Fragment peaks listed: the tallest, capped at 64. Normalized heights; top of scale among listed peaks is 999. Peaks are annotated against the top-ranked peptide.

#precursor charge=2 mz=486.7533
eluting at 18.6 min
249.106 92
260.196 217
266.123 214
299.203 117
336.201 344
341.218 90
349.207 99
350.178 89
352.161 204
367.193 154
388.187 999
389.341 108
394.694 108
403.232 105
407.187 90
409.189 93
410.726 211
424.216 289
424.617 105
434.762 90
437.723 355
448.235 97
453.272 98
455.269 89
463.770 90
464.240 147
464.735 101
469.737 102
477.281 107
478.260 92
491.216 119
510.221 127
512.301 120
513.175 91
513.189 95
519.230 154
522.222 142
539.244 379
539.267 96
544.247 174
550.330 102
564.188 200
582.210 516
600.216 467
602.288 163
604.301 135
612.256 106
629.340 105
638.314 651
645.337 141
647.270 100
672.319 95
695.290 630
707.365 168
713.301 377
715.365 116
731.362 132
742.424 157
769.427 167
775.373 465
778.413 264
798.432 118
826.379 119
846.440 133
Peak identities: y2 (260.196); y6 (707.365); y7 (778.413); b2 (266.123); b4 (513.189); b5 (600.216); b6 (713.301); b7 (826.379); b5-H2O (582.210); b6-H2O (695.290)
Best candidate: [+57.0215]-HAC[+57.0215]SSIIK (50%); alternatively H[+57.0215]AC[+57.0215]SSIIK (40%)
Positional isomers that this scan does not fully resolve.
Measured neutral mass: 971.492 Da

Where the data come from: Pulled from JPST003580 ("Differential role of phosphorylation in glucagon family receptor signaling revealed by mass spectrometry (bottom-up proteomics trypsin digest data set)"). The sample comes from Homo sapiens. Conditions of this sample: strain: FreeStyle 293-F; material: cells; treatment: GIP (1-42); dose: 1 µM; time: 10 min. The digesting enzyme was trypsin.